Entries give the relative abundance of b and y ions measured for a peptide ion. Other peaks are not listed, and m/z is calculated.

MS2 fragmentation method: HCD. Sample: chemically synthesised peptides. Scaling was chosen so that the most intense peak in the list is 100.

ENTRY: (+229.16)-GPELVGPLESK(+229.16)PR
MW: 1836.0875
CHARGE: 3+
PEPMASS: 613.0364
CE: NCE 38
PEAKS
- peak 175.12 14 = y1+
- peak 272.17 32 = y2+
- peak 287.19 34 = b1+
- peak 315.22 3 = y3++
- peak 358.73 54 = y4++
- peak 384.24 3 = b2+
- peak 423.26 6 = y5++
- peak 479.80 2 = y6++
- peak 513.29 81 = b3+
- peak 528.32 33 = y7++
- peak 556.83 52 = y8++
- peak 606.37 19 = y9++
- peak 626.37 100 = b4+
- peak 629.43 4 = y3+
- peak 662.91 15 = y10++
- peak 716.46 17 = y4+
- peak 725.44 34 = b5+
- peak 775.96 17 = y12++
- peak 782.46 41 = b6+
- peak 783.47 28 = b11++
- peak 832.00 9 = b12++
- peak 845.50 12 = y5+
- peak 958.59 7 = y6+
- peak 992.60 3 = b8+
- peak 1055.64 19 = y7+
- peak 1112.66 45 = y8+
- peak 1121.64 5 = b9+
- peak 1208.67 1 = b10+
- peak 1211.73 14 = y9+
- peak 1324.81 4 = y10+
- peak 1453.86 1 = y11+

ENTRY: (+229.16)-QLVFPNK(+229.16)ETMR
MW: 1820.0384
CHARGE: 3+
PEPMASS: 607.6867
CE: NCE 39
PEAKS
- peak 120.08 45 = F immonium
- peak 175.12 87 = y1+
- peak 204.11 7 = y3++
- peak 306.16 7 = y2+
- peak 358.23 88 = b1+
- peak 407.21 31 = y3+
- peak 447.26 4 = y5++
- peak 471.31 88 = b2+
- peak 504.28 3 = y6++
- peak 536.25 4 = y4+
- peak 552.81 35 = y7++
- peak 570.38 100 = b3+
- peak 626.34 33 = y8++
- peak 643.41 8 = b7++
- peak 675.87 23 = y9++
- peak 707.93 22 = b8++
- peak 717.45 41 = b4+
- peak 732.42 38 = y10++
- peak 758.45 16 = b9++
- peak 823.97 20 = b10++
- peak 928.55 4 = b6+
- peak 1007.55 4 = y6+
- peak 1104.60 27 = y7+
- peak 1251.67 13 = y8+
- peak 1350.74 7 = y9+
- peak 1463.82 4 = y10+

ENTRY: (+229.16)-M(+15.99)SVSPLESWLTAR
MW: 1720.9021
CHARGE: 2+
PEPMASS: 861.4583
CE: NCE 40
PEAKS
- peak 175.12 100 = y1+
- peak 246.16 24 = y2+
- peak 347.20 18 = y3+
- peak 377.21 18 = b1+
- peak 460.29 15 = y4+
- peak 464.24 14 = b2+
- peak 563.31 11 = b3+
- peak 646.37 22 = y5+
- peak 650.34 24 = b4+
- peak 673.36 2 = y12++
- peak 733.40 80 = y6+
- peak 860.47 6 = b6+
- peak 862.44 12 = y7+
- peak 975.53 9 = y8+
- peak 989.52 8 = b7+
- peak 1072.58 67 = y9+
- peak 1076.55 8 = b8+
- peak 1159.61 47 = y10+
- peak 1258.68 53 = y11+
- peak 1262.63 2 = b9+
- peak 1345.71 47 = y12+

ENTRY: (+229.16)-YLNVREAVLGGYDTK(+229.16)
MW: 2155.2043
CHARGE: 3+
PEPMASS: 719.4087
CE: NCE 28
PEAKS
- peak 376.28 34 = y1+
- peak 393.23 15 = b1+
- peak 438.27 21 = b5++
- peak 477.32 96 = y2+
- peak 491.77 4 = y7++
- peak 502.79 14 = b6++
- peak 506.32 7 = b2+
- peak 538.31 7 = b7++
- peak 587.84 19 = b8++
- peak 592.35 18 = y3+
- peak 644.38 25 = b9++
- peak 672.90 15 = b10++
- peak 701.41 20 = b11++
- peak 768.93 8 = y12++
- peak 782.94 8 = b12++
- peak 812.44 8 = y5+
- peak 825.95 8 = y13++
- peak 840.45 100 = b13++
- peak 869.46 30 = y6+
- peak 890.98 7 = b14++
- peak 982.54 14 = y7+
- peak 1281.69 5 = y10+

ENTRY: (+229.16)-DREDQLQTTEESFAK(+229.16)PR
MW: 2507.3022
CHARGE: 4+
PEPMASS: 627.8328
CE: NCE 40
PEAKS
- peak 175.12 21 = y1+
- peak 251.15 8 = b2++
- peak 272.17 19 = y2+
- peak 315.22 4 = y3++
- peak 315.67 8 = b3++
- peak 345.20 6 = b1+
- peak 350.74 5 = y4++
- peak 373.19 100 = b4++
- peak 424.27 4 = y5++
- peak 437.22 18 = b5++
- peak 467.79 25 = y6++
- peak 493.76 12 = b6++
- peak 501.30 2 = b2+
- peak 532.31 14 = y7++
- peak 557.79 23 = b7++
- peak 596.83 8 = y8++
- peak 608.31 11 = b8++
- peak 629.43 3 = y3+
- peak 630.34 5 = b3+
- peak 647.35 13 = y9++
- peak 658.84 6 = b9++
- peak 697.88 27 = y10++
- peak 700.47 6 = y4+
- peak 722.04 2 = y16+++
- peak 723.36 14 = b10++
- peak 745.37 14 = b4+
- peak 746.39 11 = b15+++
- peak 761.91 8 = y11++
- peak 778.74 9 = b16+++
- peak 787.88 13 = b11++
- peak 818.45 6 = y12++
- peak 831.39 8 = b12++
- peak 847.54 5 = y5+
- peak 873.43 8 = b5+
- peak 882.48 9 = y13++
- peak 934.57 8 = y6+
- peak 986.51 4 = b6+
- peak 1004.51 2 = y15++
- peak 1063.61 5 = y7+
- peak 1114.57 4 = b7+
- peak 1192.65 5 = y8+
- peak 1293.70 5 = y9+
- peak 1394.75 5 = y10+